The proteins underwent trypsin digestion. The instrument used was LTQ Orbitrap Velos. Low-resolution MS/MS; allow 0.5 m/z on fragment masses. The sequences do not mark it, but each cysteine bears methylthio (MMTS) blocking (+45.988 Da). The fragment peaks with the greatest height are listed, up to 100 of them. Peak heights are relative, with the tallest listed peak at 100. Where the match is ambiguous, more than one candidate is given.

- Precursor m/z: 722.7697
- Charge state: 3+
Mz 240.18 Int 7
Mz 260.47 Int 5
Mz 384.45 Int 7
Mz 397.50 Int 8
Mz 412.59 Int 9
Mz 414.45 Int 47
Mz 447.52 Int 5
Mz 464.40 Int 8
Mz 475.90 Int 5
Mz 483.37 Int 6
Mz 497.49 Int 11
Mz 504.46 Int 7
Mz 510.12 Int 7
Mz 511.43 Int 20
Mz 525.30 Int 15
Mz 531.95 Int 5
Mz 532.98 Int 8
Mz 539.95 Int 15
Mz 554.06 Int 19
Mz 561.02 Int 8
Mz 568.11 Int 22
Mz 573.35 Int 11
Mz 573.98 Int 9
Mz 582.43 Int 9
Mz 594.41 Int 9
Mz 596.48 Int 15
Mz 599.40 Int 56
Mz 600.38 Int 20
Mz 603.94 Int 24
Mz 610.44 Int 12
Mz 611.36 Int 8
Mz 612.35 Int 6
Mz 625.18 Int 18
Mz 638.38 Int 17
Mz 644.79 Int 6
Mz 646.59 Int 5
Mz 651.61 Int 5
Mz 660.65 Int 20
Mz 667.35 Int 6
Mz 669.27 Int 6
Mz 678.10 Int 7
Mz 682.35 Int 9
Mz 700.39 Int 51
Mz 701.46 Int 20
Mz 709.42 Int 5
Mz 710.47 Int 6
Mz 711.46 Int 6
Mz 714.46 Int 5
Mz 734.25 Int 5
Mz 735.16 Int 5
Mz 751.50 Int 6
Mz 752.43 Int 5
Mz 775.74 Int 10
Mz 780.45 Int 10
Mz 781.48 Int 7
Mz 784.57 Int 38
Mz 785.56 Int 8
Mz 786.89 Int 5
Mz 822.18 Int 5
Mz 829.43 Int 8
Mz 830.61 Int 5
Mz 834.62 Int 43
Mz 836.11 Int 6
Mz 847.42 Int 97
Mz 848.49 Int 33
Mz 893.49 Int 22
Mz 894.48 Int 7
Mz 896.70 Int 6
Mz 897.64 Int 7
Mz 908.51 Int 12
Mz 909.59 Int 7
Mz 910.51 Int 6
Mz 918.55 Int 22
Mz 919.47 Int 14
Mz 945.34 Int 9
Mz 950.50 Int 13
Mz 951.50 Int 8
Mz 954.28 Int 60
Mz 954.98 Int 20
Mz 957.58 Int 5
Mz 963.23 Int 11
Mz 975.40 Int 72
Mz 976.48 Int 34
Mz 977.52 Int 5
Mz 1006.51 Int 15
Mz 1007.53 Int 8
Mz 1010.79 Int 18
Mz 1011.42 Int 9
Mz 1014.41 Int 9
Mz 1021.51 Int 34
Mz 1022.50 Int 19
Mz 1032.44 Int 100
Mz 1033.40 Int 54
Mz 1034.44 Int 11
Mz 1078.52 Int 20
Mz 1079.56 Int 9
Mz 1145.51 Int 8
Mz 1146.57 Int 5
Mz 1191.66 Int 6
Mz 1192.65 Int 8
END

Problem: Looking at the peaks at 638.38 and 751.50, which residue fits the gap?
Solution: The peaks are 113.12 apart, matching leucine or isoleucine (L/I) with residue mass 113.08.

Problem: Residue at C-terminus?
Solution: Lysine, i.e. K.

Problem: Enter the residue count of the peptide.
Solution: A total of 22 residues.

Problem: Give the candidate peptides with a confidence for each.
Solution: IKPSVIIGAAAIGGAFTPEILK (confidence 99%)

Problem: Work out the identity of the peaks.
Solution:
511.43 → b11^2+
525.30 → b5
568.11 → b12^2+
573.35 → y11^2+
596.48 → b13^2+
599.40 → y5
600.38 → y5 iso1
625.18 → b14^2+
638.38 → b6
660.65 → b15^2+
682.35 → y6-18
700.39 → y6
701.46 → y6 iso1
751.50 → b7
780.45 → a8
784.57 → b17^2+
829.43 → y7-18
830.61 → y7-18 iso1
847.42 → y7
848.49 → y7 iso1
897.64 → b19^2+
918.55 → y8
919.47 → y8 iso1
950.50 → b10
951.50 → b10 iso1
954.28 → b20^2+
963.23 → y20^2+
975.40 → y9
976.48 → y9 iso1
1010.79 → b21^2+
1014.41 → y10-18
1021.51 → b11
1022.50 → b11 iso1
1032.44 → y10
1033.40 → y10 iso1
1145.51 → y11
1146.57 → y11 iso1
1191.66 → b13